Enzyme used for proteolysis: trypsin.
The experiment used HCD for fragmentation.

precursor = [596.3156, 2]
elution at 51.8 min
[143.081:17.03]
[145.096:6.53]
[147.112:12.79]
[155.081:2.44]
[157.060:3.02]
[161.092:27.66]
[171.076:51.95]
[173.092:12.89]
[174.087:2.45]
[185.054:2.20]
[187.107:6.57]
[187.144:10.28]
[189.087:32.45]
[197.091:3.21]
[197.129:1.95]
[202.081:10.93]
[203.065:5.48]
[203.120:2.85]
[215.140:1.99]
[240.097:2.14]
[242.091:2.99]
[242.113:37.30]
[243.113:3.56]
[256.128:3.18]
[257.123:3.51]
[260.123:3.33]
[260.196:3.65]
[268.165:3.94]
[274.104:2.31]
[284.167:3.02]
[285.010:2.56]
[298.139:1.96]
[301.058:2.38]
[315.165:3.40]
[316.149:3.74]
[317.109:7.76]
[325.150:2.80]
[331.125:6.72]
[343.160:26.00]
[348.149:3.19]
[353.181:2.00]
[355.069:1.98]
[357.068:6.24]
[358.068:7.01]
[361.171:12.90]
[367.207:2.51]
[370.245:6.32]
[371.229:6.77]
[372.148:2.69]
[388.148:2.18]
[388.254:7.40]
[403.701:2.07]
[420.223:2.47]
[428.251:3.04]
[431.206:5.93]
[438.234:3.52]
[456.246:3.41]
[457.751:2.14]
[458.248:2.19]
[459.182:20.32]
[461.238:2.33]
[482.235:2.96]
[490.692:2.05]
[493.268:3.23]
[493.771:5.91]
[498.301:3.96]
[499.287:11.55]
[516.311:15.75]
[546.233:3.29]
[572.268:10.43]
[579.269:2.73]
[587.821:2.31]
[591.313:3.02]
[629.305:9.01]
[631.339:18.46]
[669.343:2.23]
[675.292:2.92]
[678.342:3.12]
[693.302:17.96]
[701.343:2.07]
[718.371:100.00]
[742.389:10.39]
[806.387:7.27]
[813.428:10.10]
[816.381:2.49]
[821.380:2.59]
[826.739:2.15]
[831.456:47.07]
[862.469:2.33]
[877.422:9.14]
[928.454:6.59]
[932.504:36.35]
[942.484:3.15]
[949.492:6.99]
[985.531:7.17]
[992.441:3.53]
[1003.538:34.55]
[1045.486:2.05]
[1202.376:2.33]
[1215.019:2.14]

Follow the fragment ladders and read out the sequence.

Given a precursor m/z of 596.3156 and a charge of 2+, the neutral mass equals 1190.617 Da.

Beginning at water plus a proton (19.018), read the y ions from the C-terminus:
y1 147.112: +128.094 = K
y2 260.196: +113.084 = L/I
y3 388.254: +128.058 = Q
y4 516.311: +128.057 = Q
y5 631.339: +115.028 = D
y6 718.371: +87.032 = S
y7 831.456: +113.085 = L/I
y8 932.504: +101.048 = T
y9 1003.538: +71.034 = A
Remainder from the last y ion to MH+: 188.09 = tentatively S + T, order unknown

From a start of one proton (1.007), the b ions read from the N-terminal end:
b2 189.087: +188.080 = tentatively G + M, or S + T, order unknown
b3 260.123: +71.036 = A
b4 361.171: +101.048 = T

That gives [188.080 Da]ATLSDQQLK; these steps do not settle the rest. Any L could be I.

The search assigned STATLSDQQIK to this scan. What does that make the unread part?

188.080: ST, 188.080 by calculation
The whole peptide comes to 1190.614 Da, against 1190.617 measured.

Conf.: secure, 99%
Peak labels: {"y(1)": 147.112, "y(2)": 260.196, "y(3)": 388.254, "y(4)": 516.311, "y(5)": 631.339, "y(6)": 718.371, "y(7)": 831.456, "y(8)": 932.504, "y(9)": 1003.538, "b(2)": 189.087, "b(3)": 260.123, "b(4)": 361.171, "y(3)-H2O": 370.245, "y(3)-NH3": 371.229, "y(4)-H2O": 498.301, "y(4)-NH3": 499.287, "y(6)-NH3": 701.343, "y(8)-H2O++": 457.751, "y(9)-H2O": 985.531, "y(9)-H2O++": 493.268, "b(2)-H2O": 171.076, "b(3)-H2O": 242.113, "b(4)-H2O": 343.160, "b(5)-H2O": 456.246, "a(2)": 161.092, "TA-CO internal": 145.096, "TA-H2O internal": 155.081, "TA internal": 173.092, "SD-H2O internal": 185.054, "TL-CO internal": 187.144, "TL-H2O internal": 197.129, "SD internal": 203.065, "TL internal": 215.140, "QQ internal": 257.123, "LSD-H2O internal": 298.139, "LSD internal": 316.149, "SDQ internal": 331.125, "DQQ internal": 372.148, "SDQQ internal": 459.182, "y(8)-H2O++ 13C": 458.248}